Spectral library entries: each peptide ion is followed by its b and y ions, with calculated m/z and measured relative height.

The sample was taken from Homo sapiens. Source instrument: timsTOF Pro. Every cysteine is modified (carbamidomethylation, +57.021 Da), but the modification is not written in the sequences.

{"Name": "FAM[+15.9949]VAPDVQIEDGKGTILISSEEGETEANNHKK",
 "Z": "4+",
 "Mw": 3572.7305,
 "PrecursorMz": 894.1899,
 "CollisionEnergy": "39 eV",
 "mass_to_charge": [366.148, 420.720, 465.217, 536.254, 640.353, 711.390, 748.333, 780.350, 836.892, 847.402, 893.434, 894.945, 941.480, 975.460, 1000.500, 1070.522, 1224.104, 1243.604, 1300.146, 1389.635, 1519.749, 1559.693],
 "h": [81, 60, 43, 54, 49, 31, 71, 90, 82, 57, 14, 74, 32, 28, 100, 76, 60, 57, 86, 15, 67, 65],
 "assignment": ["b3", "y7^2", "b4", "b5", "y5", "y6", "b7", "y14^2", "y15^2", "b8", "y16^2", "b17^2", "y8", "b9", "y18^2", "y9", "b23^2", "y23^2", "y24^2", "b13", "y28^2", "y14"]}

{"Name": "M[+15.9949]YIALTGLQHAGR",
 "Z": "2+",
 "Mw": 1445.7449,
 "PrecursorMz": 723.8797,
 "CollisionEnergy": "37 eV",
 "mass_to_charge": [303.178, 311.106, 424.190, 440.236, 495.227, 568.295, 608.311, 709.359, 738.401, 766.380, 839.448, 952.532, 1007.523, 1023.569, 1136.653],
 "h": [22, 98, 38, 90, 45, 51, 43, 38, 82, 27, 100, 54, 24, 84, 32],
 "assignment": ["y3", "b2", "b3", "y4", "b4", "y5", "b5", "b6", "y7", "b7", "y8", "y9", "b9", "y10", "y11"]}

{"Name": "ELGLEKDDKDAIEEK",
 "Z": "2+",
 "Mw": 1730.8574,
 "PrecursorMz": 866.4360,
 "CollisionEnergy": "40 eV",
 "mass_to_charge": [276.155, 300.155, 405.198, 413.239, 518.282, 542.282, 589.319, 670.377, 704.346, 785.404, 832.441, 900.431, 947.468, 1028.526, 1062.495, 1143.553, 1190.590, 1214.590, 1319.633, 1327.674, 1456.717, 1489.738],
 "h": [48, 78, 100, 41, 46, 65, 43, 39, 40, 46, 32, 46, 11, 49, 32, 10, 53, 22, 52, 9, 64, 44],
 "assignment": ["y2", "b3", "y3", "b4", "y4", "b5", "y5", "b6", "y6", "b7", "y7", "b8", "y8", "b9", "y9", "b10", "y10", "b11", "y11", "b12", "b13", "y13"]}